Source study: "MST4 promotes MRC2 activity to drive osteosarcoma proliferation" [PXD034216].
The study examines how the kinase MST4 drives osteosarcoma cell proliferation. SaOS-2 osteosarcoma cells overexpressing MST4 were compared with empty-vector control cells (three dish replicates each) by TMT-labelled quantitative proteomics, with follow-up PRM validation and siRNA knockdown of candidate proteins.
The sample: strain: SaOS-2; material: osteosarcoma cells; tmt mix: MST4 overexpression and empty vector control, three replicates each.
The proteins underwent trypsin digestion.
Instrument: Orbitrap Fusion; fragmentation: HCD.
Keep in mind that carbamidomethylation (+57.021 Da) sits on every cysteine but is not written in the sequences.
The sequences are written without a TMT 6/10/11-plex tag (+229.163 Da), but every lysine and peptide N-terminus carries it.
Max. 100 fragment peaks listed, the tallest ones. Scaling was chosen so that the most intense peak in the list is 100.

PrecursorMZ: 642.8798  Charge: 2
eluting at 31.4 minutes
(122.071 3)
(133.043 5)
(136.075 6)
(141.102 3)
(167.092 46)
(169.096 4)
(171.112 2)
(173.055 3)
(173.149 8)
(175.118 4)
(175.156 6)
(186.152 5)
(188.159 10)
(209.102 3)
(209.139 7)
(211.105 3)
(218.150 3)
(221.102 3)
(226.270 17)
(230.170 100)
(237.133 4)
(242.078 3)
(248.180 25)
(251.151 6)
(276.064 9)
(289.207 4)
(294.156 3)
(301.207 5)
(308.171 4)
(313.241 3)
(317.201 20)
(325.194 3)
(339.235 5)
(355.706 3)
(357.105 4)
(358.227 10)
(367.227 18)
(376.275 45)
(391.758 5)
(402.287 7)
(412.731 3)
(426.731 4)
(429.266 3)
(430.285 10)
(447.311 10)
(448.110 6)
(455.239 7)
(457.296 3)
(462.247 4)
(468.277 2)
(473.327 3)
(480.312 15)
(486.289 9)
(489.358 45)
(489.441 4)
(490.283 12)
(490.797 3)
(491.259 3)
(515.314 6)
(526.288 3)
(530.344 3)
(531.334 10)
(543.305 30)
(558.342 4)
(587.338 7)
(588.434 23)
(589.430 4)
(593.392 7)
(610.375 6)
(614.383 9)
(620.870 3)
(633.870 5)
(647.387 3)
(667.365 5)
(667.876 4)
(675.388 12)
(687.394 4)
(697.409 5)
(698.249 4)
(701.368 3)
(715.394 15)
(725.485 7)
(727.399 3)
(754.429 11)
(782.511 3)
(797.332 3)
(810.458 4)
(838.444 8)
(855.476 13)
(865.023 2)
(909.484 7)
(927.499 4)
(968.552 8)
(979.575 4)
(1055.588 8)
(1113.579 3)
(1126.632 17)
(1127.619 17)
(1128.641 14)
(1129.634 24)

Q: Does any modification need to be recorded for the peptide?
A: The answer is no.

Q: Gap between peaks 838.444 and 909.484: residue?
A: The spacing comes out at 71.040. That corresponds to alanine (A), residue mass 71.037.

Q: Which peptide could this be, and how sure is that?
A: SLTGSYAK
Confidence in the match: 0.99

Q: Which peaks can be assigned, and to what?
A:
imm(Y): 136.075
cleaved tag: 230.170
a1: 289.207
b1: 317.201
y1: 376.275
a2: 402.287
b2: 430.285
y2: 447.311
b3: 531.334
y3: 610.375
p-H2O++: 633.870
a5: 647.387
b5: 675.388
y4: 697.409
y5: 754.429
a6: 810.458
b6: 838.444
y6: 855.476
b7: 909.484
y7: 968.552

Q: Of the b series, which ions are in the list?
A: b1, b2, b3, b5, b6 and b7.

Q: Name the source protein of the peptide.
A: Centriolar coiled-coil protein of 110 kDa (CCP110, O43303), residues 356 to 363.

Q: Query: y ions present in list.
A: y1, y2, y3, y4, y5, y6 and y7.

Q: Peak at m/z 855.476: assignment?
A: Peak m/z 855.476 -> y6: the last 6 residues (TGSYAK), charge 1+.